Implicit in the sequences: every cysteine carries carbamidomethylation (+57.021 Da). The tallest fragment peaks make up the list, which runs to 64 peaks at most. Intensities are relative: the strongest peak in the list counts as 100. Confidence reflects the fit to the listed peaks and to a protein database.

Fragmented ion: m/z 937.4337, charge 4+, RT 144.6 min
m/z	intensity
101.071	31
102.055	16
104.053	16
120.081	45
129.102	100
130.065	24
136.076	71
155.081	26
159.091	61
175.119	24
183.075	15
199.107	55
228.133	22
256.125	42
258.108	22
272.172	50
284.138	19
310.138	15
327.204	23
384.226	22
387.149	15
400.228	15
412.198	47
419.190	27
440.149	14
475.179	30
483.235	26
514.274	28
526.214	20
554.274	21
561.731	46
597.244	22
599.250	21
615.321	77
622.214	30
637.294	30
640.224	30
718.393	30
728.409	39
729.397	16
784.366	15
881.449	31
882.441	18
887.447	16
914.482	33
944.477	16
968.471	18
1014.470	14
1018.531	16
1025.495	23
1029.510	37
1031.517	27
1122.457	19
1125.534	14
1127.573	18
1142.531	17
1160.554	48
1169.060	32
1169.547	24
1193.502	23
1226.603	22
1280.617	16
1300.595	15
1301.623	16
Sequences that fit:
  GTPPDMPVFTEQMQVQEEQIDSVMDWLTNQPR (confidence 90%)
PTMs: none | Cleavages seen: 12 of 31 | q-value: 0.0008 | From protein: BOS complex subunit NCLN (Ncln, Q8VCM8) | Neutral mass: 3745.706 Da | Stretches of unproven order: G1-P3, P4-M6, P7-Q12, M13-V23
Marked peaks:
- y5, 615.321
- Imm-W, 159.091
- y2, 272.172
- y9, 1160.554
- Imm-F, 120.081
- b3, 256.125
- y6, 728.409
- y8, 1029.510
- y7, 914.482
- Imm-Q, 101.071
- y4, 514.274
- y1, 175.119
- a3, 228.133
- b6, 599.250
- y9-H2O, 1142.531
- Imm-M, 104.053
- Imm-E, 102.055
- b12, 1300.595
- PPD internal, 310.138
- y3, 400.228
- QEE internal, 387.149

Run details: Taxon: Mus musculus. Recorded for this sample: genotype: wild type; material: intestine; extract: integral membrane fraction (carbonate-extracted); time: adult. The protein sample was treated with trypsin for digestion.